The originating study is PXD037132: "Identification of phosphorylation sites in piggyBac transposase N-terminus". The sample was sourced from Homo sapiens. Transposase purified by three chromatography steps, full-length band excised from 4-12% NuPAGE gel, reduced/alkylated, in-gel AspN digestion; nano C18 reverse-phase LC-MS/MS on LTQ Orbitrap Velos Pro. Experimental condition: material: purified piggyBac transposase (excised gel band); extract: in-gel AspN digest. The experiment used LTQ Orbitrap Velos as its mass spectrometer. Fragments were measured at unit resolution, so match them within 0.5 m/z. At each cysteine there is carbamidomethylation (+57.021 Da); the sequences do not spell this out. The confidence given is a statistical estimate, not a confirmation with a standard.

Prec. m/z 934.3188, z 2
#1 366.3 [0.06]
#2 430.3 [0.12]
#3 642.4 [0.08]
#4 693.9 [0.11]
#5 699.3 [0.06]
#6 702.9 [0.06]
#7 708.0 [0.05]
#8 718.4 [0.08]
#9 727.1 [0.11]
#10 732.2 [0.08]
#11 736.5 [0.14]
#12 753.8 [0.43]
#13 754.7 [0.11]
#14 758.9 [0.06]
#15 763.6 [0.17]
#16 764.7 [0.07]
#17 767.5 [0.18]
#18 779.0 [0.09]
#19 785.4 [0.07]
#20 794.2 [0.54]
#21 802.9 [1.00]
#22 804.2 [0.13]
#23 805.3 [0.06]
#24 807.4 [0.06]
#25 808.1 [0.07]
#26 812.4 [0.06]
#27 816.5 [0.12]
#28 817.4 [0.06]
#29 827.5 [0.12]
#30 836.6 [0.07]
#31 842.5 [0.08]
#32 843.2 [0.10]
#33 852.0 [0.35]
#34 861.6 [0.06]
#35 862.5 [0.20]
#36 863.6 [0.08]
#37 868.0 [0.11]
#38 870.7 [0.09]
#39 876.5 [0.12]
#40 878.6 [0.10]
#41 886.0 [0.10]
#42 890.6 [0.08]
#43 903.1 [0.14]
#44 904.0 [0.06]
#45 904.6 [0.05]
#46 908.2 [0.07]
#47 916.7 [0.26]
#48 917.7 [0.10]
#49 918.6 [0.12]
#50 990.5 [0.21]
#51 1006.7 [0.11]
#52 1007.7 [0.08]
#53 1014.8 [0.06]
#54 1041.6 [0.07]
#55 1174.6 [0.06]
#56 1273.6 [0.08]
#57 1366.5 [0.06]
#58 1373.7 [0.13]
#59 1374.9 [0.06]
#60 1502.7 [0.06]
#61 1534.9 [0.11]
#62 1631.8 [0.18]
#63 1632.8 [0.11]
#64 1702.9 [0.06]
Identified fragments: 366.3: y3 +EAF; 878.6: y7; 1006.7: y8 +Q; 763.6: b6; 862.5: b7 +V; 990.5: b8 +Q; 1373.7: b11 +S(ph)DT; 1502.7: b12 +E; 816.5: b13++ +E; 1702.9: b14 +A; 852.0: b14++; 1174.6: b10-H3PO4; 767.5: b13-H3PO4++; 802.9: b14-H3PO4++; 1631.8: y13 or b13; 863.6: b7 13C; 1374.9: b11 13C
Rank 1: HVS(ph)EDDVQS(ph)DTEEAF
Est. probability: 85%
Could also be: HVS(ph)EDDVQSDT(ph)EEAF (confidence 10%)
Positional isomers that this scan does not fully resolve.
PTMs: phosphorylation on S3 and phosphorylation on S9; Molecular formula: C70H104N18O38P2; Explained intensity: 39%; Bonds covered: 7 of 14; Observed mass: 1866.623 Da